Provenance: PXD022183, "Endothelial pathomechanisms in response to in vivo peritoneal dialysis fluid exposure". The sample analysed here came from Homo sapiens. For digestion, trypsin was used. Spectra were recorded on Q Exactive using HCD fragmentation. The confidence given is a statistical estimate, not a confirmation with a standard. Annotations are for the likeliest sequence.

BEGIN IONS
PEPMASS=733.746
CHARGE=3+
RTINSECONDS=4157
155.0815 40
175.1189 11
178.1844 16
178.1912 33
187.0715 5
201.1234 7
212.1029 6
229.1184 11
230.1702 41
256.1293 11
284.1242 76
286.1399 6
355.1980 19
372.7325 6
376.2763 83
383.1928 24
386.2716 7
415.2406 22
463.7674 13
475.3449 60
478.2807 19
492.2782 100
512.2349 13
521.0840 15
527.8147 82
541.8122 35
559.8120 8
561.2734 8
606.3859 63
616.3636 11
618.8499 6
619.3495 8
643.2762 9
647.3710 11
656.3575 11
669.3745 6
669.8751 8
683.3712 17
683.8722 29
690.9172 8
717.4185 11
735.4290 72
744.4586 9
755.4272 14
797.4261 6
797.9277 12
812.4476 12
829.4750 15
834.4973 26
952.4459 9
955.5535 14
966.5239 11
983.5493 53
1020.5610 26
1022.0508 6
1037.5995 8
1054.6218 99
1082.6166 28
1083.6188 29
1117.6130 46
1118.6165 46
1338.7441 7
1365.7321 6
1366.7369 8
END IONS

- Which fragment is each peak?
  - 376.28: y(1)
- 475.34: y(2)
- 606.39: y(3)
- 735.43: y(4)
- 834.50: y(5)
- 1020.56: y(7)
- 1117.61: y(8)
- 386.27: b(1)
- 616.36: b(3)
- 829.48: b(6)
- 415.24: b(6)++
- 463.77: b(7)++
- 983.55: b(8)
- 492.28: b(8)++
- 1082.62: b(9)
- 541.81: b(9)++
- 618.85: b(11)++
- 1365.73: b(12)
- 683.37: b(12)++
- 797.43: b(14)++
- 717.42: y(4)-H2O
- 656.36: b(4)-NH3
- 755.43: b(5)-NH3
- 812.45: b(6)-NH3
- 966.52: b(8)-NH3
- 955.55: a(8)
- 1054.62: a(9)
- 155.08: GP internal
- 187.07: EG internal
- 201.12: EV-CO internal
- 212.10: GPG internal
- 229.12: EV internal
- 284.12: PGE internal
- 286.14: EGV internal
- 383.19: VPGE internal
- 512.23: PGEVE internal
- 643.28: PGEVEM internal
- 230.17: intact tag
- 619.35: b(11)++ M+1
- 1083.62: b(9) M+1
- 1118.62: y(8) M+1
- 1366.74: b(12) M+1

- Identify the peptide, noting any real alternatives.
  (tmt)-RTEGVGPGVPGEVEMVK(tmt)
Certainty: confident, 99%
Next best: -

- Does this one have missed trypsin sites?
  missed=1; after R1.